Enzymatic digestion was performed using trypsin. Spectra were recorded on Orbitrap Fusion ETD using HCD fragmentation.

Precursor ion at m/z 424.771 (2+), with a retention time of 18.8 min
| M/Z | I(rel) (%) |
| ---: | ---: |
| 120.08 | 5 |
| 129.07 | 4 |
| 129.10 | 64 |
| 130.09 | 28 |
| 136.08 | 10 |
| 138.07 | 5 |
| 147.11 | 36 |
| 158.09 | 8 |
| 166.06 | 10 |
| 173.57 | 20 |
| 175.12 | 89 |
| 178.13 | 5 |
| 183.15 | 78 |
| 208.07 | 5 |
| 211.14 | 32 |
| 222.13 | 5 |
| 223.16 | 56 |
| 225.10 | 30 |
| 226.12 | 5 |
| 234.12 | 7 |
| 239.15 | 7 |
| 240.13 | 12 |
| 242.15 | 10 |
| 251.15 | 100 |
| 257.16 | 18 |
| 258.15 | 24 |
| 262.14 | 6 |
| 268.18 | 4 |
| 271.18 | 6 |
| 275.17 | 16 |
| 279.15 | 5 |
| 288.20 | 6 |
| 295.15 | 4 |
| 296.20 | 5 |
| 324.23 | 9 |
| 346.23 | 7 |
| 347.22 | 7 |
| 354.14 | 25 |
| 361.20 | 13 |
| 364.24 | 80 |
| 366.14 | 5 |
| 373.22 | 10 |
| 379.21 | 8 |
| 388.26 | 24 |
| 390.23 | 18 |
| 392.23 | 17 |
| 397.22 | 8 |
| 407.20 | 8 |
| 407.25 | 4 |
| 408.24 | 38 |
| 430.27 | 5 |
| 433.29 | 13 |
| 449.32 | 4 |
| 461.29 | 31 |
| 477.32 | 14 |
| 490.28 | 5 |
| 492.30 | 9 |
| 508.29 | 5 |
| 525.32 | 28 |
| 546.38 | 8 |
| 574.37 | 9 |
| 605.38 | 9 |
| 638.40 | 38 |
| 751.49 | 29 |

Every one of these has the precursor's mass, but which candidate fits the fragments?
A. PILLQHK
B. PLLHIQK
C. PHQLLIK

PLLHIQK, candidate B.

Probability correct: 99%
Ions assigned:
- 364.24: internal-LLH
- 183.15: a2+
- 129.10: y1-H2O+
- 638.40: y5+
- 147.11: y1+
- 211.14: b2+
- 461.29: b4+
- 751.49: y6+
- 130.09: y1-NH3+
- 525.32: y4+
- 258.15: y2-NH3+
- 388.26: y3+
- 257.16: y2-H2O+
- 275.17: y2+
- 477.32: internal-LLHI
- 433.29: a4+
- 574.37: b5+
- 324.23: b3+
- 492.30: internal-LHIQ
- 546.38: a5+
- 379.21: internal-HIQ
- 508.29: y4-NH3+